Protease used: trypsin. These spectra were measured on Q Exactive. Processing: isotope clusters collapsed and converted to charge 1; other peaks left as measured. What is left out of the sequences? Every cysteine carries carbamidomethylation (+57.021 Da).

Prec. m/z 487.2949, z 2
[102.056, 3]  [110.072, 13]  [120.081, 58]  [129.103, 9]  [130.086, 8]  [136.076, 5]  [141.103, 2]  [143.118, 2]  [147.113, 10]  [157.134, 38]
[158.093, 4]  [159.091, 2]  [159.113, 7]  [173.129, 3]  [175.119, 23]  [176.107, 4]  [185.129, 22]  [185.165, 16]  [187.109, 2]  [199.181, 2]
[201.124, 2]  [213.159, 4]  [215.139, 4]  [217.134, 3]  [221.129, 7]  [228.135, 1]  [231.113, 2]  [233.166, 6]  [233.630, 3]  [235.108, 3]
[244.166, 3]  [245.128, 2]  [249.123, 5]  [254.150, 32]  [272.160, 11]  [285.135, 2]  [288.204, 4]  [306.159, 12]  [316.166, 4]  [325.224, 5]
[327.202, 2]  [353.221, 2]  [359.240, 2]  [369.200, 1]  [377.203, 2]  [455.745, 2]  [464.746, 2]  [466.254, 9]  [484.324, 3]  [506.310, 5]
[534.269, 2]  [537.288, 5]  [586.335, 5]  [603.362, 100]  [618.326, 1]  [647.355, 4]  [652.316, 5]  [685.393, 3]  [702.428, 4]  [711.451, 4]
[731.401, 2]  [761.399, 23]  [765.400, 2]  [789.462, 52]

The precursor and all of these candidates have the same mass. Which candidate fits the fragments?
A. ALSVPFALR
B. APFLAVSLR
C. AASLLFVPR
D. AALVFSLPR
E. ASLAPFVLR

Choose A, ALSVPFALR. How many b and y ions does each candidate match? 9 for A, 3 for B, 3 for C, 2 for D and 4 for E.

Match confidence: almost certain, 99%
Fragment assignments:
y5 603.36
immonium F 120.08
y7 789.46
a2 157.13
b3-H2O 254.15
y1 175.12
b2 185.13
b3 272.16
internal-SV-CO 159.11
y5-NH3 586.34
y4 506.31
internal-PFA 316.17
y2 288.20
y1-NH3 158.09
y6 702.43
internal-PF-CO 217.13
internal-LS-CO 173.13
a3 244.17
internal-LS 201.12
internal-PF 245.13
internal-SV 187.11
y3 359.24
b4-H2O 353.22